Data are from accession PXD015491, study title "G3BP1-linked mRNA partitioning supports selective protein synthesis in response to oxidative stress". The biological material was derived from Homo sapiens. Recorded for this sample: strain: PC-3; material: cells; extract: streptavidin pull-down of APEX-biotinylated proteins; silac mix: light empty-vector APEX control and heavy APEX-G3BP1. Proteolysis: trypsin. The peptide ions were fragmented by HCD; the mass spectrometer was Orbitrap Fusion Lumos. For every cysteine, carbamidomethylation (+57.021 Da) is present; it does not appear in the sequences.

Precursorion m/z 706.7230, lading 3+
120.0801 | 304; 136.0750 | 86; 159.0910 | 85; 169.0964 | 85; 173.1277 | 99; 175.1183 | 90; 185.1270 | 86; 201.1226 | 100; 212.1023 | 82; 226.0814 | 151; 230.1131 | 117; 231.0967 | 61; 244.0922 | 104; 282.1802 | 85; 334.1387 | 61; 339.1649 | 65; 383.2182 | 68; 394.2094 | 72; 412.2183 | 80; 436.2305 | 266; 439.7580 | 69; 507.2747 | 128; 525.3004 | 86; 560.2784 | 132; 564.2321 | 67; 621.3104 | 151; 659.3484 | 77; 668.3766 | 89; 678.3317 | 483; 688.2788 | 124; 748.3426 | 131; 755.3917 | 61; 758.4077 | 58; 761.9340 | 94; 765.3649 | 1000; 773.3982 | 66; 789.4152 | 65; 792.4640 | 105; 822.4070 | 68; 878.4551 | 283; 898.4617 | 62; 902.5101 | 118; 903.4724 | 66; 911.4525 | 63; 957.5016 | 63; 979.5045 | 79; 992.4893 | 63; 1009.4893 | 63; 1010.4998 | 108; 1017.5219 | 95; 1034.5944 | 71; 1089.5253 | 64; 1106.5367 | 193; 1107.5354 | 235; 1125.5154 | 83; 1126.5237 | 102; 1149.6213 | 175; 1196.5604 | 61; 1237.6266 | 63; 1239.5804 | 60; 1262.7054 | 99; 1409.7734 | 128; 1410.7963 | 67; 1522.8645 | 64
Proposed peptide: ENAPAIIFIDEIDAIATK(+8.01)R(+10.01) (firm, 99%)
Modifications: a heavy SILAC label on K18 and a heavy SILAC label on R19 | Bonds covered: 8 of 18 | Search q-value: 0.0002 | Protein match: 26S proteasome regulatory subunit 6B (PSMC4, P43686) | Species: Homo sapiens | Observed mass: 2117.147 Da
Marked peaks:
mz,ion
120.0801,F immonium
1149.6213,y(10)
226.0814,b(2)-H2O
1409.7734,y(12)
792.4640,y(7)
244.0922,b(2)
1262.7054,y(11)
761.9340,y(13)++
185.1270,y(1)
282.1802,internal PAI
1034.5944,y(9)
1522.8645,y(13)